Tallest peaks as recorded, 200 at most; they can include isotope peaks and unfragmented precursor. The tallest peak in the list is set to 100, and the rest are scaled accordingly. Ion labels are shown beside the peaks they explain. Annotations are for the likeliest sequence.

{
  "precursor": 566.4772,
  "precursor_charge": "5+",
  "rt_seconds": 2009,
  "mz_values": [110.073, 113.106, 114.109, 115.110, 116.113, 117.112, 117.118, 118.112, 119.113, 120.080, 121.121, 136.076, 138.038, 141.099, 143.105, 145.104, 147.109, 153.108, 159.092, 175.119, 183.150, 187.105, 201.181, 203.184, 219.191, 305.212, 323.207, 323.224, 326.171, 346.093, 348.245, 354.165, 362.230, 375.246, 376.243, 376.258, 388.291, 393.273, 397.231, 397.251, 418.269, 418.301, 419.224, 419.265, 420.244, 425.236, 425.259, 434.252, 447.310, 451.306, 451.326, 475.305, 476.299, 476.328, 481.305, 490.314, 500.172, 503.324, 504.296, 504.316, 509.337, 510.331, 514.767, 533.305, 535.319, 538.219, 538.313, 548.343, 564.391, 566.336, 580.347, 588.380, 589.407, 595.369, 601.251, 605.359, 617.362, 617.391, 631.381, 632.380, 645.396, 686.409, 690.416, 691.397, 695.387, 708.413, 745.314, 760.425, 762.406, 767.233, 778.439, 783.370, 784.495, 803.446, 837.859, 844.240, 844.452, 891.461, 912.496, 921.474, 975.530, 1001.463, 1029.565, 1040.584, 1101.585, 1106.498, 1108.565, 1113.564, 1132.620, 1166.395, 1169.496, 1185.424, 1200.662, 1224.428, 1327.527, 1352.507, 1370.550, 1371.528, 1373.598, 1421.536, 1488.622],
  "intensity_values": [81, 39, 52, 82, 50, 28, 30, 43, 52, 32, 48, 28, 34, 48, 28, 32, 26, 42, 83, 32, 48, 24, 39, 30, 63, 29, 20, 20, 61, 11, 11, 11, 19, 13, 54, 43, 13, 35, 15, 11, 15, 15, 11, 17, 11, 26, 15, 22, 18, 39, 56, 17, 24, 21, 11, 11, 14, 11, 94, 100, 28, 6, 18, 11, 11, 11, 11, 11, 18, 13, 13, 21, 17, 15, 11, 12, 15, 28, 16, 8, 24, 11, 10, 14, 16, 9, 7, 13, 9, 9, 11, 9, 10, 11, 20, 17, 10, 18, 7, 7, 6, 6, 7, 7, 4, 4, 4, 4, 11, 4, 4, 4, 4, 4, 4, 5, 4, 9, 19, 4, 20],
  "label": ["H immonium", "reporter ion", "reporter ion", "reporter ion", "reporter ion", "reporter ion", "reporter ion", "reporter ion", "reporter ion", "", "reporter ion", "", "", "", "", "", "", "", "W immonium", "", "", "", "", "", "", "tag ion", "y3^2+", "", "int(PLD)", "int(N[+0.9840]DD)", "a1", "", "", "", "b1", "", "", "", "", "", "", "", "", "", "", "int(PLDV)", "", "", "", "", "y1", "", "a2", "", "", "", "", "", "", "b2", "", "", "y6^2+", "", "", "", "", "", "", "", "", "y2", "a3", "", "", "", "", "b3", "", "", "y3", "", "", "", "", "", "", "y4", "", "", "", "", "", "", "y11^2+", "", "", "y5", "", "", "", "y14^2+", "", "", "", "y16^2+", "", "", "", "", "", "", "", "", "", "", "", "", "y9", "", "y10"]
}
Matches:
1) [+304.2054]-AQIPLDVIWN[+0.9840]DDDHMDGHK[+304.2054] | 90%
Modified residues: an iTRAQ 8-plex tag on the N-terminus, deamidation on N10 and an iTRAQ 8-plex tag on K19; Chemical formula: C110[13C]14H190N32[15N]2O39S; Error: -19.9 ppm; Measured neutral mass: 2827.350 Da; Order not shown by the fragments: P4-L5, D6-I8

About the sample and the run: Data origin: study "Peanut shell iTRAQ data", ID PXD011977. Organism(s): Arachis hypogaea. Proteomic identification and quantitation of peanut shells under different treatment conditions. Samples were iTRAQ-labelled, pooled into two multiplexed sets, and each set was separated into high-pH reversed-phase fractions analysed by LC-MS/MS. Protease: trypsin. Mass spectrometer used: TripleTOF 5600.